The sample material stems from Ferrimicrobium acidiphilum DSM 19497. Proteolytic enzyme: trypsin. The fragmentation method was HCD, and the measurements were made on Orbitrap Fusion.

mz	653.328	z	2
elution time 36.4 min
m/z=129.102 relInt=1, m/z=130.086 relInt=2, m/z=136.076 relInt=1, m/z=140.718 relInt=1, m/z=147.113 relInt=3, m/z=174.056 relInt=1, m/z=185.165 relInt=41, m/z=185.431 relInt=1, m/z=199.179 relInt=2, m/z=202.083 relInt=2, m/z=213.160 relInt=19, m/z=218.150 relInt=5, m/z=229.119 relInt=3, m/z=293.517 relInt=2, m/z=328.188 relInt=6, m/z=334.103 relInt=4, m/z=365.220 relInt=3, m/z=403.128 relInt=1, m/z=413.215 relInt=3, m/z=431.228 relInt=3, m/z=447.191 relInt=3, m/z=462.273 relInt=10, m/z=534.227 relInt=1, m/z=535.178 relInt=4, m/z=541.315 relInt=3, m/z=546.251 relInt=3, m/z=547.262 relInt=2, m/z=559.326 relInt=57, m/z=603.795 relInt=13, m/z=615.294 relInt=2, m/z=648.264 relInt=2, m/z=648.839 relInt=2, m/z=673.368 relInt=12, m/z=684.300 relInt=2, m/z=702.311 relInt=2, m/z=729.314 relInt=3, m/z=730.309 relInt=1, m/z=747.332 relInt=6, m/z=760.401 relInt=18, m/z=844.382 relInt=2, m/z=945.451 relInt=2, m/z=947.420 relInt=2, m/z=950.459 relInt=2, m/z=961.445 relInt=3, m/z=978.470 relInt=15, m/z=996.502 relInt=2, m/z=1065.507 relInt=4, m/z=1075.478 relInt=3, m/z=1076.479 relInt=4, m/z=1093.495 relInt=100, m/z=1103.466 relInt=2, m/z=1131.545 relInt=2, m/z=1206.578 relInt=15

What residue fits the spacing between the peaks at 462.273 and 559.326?
Gap 97.053: proline (P), residue mass 97.053.

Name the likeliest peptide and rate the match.
VLDW[Dioxidation]SNPPFAK
How sure: fairly confident

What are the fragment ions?
129.102 [y1-H2O], 130.086 [y1-NH3], 147.113 [y1], 185.165 [a2], 202.083 [int SN], 213.160 [b2], 218.150 [y2], 229.119 [int LD], 328.188 [b3], 334.103 [int DW[Dioxidation]], 365.220 [y3], 447.191 [int LDW[Dioxidation]], 462.273 [y4], 535.178 [int DW[Dioxidation]SN], 559.326 [y5], 603.795 [y10++], 673.368 [y6], 730.309 [b6-NH3], 747.332 [b6], 760.401 [y7], 844.382 [b7], 961.445 [y8-NH3], 978.470 [y8], 1075.478 [y9-H2O], 1076.479 [y9-NH3], 1093.495 [y9], 1206.578 [y10]

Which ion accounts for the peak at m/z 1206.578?
The peak at m/z 1206.578 belongs to y10, i.e. the last 10 residues (LDWSNPPFAK), charge 1+.

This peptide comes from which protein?
Acetate--CoA ligase (acsA2, A0A0D8FRT3), residues 62 to 72.